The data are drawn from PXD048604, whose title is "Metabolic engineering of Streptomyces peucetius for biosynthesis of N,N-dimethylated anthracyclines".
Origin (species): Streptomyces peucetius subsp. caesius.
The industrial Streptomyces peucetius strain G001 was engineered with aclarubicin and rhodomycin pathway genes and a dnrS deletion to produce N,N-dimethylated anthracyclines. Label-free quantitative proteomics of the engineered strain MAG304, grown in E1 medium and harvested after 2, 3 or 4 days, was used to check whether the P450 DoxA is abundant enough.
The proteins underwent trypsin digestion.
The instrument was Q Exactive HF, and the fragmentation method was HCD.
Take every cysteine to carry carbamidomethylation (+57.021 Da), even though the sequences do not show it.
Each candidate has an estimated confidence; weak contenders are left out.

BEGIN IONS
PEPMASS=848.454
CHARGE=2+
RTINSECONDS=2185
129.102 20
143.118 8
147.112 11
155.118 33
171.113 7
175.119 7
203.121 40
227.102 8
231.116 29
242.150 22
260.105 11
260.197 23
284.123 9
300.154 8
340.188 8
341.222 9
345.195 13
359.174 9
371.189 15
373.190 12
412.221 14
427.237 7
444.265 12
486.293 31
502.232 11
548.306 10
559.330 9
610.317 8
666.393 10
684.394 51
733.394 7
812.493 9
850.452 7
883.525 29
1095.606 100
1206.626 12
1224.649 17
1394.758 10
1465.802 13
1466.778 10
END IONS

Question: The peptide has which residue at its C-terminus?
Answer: Lysine (K)

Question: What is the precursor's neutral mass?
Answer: Using (m/z − 1.00728) × 2, the mass is 1694.893 Da.

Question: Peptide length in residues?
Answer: The peptide is 16 residues long.

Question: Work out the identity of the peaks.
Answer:
m/z 129.10: y1-18
m/z 143.12: int GL-28
m/z 147.11: y1
m/z 171.11: int GL
m/z 203.12: a2
m/z 227.10: int EP
m/z 231.12: b2
m/z 242.15: int AGL
m/z 260.11: int MAG
m/z 260.20: y2
m/z 284.12: int PDA
m/z 300.15: int GLE
m/z 340.19: int LEP
m/z 359.17: b4
m/z 373.19: int MAGL
m/z 412.22: int PDAK
m/z 486.29: y4
m/z 548.31: y10^2+
m/z 610.32: int PDAKPT
m/z 684.39: y6
m/z 733.39: y14^2+
m/z 812.49: y7
m/z 883.53: y8
m/z 1095.61: y10
m/z 1224.65: y11
m/z 1394.76: y13
m/z 1465.80: y14

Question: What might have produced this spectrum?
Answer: VMAGLEPDAKPTPELK - 99%